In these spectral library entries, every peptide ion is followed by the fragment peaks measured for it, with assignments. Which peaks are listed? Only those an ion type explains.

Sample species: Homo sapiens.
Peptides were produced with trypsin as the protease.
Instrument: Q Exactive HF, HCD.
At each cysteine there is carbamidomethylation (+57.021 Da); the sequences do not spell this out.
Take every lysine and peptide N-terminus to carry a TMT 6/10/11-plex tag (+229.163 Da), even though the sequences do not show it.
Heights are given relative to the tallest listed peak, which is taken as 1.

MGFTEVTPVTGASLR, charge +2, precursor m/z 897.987
<pre>
[120.081, 0.04] <Imm-F>
[158.092, 0.12] <y_1-NH3+>
[159.076, 0.06] <TG internal>
[169.134, 0.13] <PV-CO internal>
[173.129, 0.10] <VT-CO internal>
[175.119, 0.42] <y_1+>
[197.128, 0.09] <PV internal>
[201.123, 0.09] <VT internal>
[230.170, 1.00] <whole tag>
[271.176, 0.06] <y_2-NH3+>
[280.166, 0.06] <VTP-H2O internal>
[288.203, 0.05] <y_2+>
[298.176, 0.10] <VTP internal>
[333.215, 0.23] <a_1+>
[355.198, 0.05] <PVTG internal>
[358.208, 0.05] <y_3-NH3+>
[361.210, 0.26] <b_1+>
[418.232, 0.29] <b_2+>
[426.235, 0.06] <PVTGA internal>
[503.293, 0.08] <y_5+>
[537.306, 0.28] <a_3+>
[565.301, 0.24] <b_3+>
[587.315, 0.05] <y_6-NH3+>
[604.341, 0.07] <y_6+>
[638.353, 0.07] <a_4+>
[666.348, 0.19] <b_4+>
[767.396, 0.18] <a_5+>
[777.379, 0.05] <b_5-H2O+>
[783.435, 0.07] <y_8-NH3+>
[795.391, 0.61] <b_5+>
[800.462, 0.27] <y_8+>
[866.465, 0.09] <a_6+>
[894.459, 0.29] <b_6+>
[901.510, 0.12] <y_9+>
[977.497, 0.12] <b_7-H2O+>
[995.508, 0.33] <b_7+>
[1000.578, 0.20] <y_10+>
[1129.622, 0.10] <y_11+>
[1230.669, 0.13] <y_12+>
[1377.740, 0.07] <y_13+>
[1434.758, 0.18] <y_14+>
</pre>
Confidence: almost certain